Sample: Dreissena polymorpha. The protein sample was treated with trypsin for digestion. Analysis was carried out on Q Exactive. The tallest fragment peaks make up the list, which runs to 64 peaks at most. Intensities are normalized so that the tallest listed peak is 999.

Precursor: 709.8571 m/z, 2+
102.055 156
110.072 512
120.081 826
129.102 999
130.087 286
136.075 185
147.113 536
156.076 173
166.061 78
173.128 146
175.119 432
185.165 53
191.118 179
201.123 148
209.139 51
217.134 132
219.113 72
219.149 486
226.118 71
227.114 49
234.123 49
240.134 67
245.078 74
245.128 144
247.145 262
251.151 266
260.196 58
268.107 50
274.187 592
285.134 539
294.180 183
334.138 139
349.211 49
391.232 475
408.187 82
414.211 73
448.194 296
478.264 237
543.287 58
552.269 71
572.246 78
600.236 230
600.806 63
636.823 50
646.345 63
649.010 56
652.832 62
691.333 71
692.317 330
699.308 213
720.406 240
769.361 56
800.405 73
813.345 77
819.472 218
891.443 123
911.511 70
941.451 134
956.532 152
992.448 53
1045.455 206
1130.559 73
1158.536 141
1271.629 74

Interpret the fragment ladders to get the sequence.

A precursor at m/z 709.8571 with charge 2+ means a neutral mass of 1417.700 Da.

y series, read from the C-terminus, starting from water plus a proton (19.018):
y1 147.113: +128.095 = K
y2 294.180: +147.067 = F
y3 391.232: +97.052 = P
y4 478.264: +87.032 = S
y6 720.406: +242.142 = maybe E + L/I, or K + N; order not shown
y7 819.472: +99.066 = V
y8 956.532: +137.060 = H
y? 1271.629: +315.097 = an unresolved gap
Last y -> MH+ (whole peptide): 147.08 = F

Here is the b series, read from the N-terminus and starting from a proton (1.007):
b2 219.113: +218.106 = maybe A + F; order not shown
b3 334.138: +115.025 = D
b5 600.236: +266.098 = maybe E + H; order not shown
b6 699.308: +99.072 = V
b7 813.345: +114.037 = N
b8 941.451: +128.106 = K

Joining the ladders at b 219.113 and y 1271.629: 71.03 = A
Joining the ladders at b 334.138 and y 956.532: 129.04 = E

The spectrum matches FADEHVNKSPFK, whose calculated mass is 1417.699 Da.

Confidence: secure
Assigned peaks: 102.06 (imm E), 110.07 (imm H), 120.08 (imm F), 129.10 (y1-18), 130.09 (y1-17), 147.11 (y1), 191.12 (a2), 217.13 (int(PF-28)), 219.11 (b2), 245.08 (int(DE)), 245.13 (int(PF)), 294.18 (y2), 334.14 (b3), 391.23 (y3), 478.26 (y4), 543.29 (y9^2), 572.25 (a5), 600.24 (b5), 600.81 (y10^2), 699.31 (b6), 720.41 (y6), 813.35 (b7), 819.47 (y7), 941.45 (b8), 956.53 (y8), 1271.63 (y11)